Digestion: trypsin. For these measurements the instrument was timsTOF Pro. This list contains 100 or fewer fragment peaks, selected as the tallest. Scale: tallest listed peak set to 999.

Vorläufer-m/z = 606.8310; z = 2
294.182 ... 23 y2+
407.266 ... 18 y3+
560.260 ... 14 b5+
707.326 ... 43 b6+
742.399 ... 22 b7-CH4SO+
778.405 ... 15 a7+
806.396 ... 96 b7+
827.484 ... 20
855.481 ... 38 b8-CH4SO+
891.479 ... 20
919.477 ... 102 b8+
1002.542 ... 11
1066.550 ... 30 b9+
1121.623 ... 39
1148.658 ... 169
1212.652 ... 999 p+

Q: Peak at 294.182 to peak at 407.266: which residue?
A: Difference 113.084, in line with leucine or isoleucine (L/I) (residue mass 113.084).

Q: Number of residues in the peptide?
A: Its length is 10 residues.

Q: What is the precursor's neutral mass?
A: Take the m/z, subtract 1.00728, multiply what remains by 2, and you get 1211.647 Da.

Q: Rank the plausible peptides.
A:
1) M[Oxidation]RGQAFVIFK, secure

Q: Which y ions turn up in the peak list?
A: y2 and y3.